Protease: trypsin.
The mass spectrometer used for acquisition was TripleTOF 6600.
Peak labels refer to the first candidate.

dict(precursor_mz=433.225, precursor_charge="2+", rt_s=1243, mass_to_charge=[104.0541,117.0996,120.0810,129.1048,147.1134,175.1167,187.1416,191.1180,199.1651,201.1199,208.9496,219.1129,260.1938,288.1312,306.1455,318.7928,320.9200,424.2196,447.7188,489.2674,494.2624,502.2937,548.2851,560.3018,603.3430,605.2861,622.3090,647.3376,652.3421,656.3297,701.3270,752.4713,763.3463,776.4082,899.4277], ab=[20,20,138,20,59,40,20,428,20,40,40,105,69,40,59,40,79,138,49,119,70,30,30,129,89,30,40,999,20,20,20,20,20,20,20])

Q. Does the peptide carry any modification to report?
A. No.

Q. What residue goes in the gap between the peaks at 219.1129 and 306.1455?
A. The step is 87.0326; serine (S) has residue mass 87.0320 and matches it.

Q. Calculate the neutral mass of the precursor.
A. From (m/z − 1.00728) × 2 we get 864.435 Da.

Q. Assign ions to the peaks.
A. 120.0810: immonium F, 147.1134: y1, 191.1180: a2, 219.1129: b2, 260.1938: y2, 288.1312: b3-H2O, 306.1455: b3, 424.2196: prec-H2O++, 489.2674: y5, 560.3018: y6, 647.3376: y7, 701.3270: b8-H2O

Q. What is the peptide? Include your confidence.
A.
1) AFSAGGDLK 99%

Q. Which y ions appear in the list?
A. y1, y2, y5, y6 and y7.

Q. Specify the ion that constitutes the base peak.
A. The ion y7 accounts for m/z 647.3376: the last 7 residues (SAGGDLK), charge 1+.

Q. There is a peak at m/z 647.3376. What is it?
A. The ion y7 accounts for m/z 647.3376: the last 7 residues (SAGGDLK), charge 1+.

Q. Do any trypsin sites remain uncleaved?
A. Zero.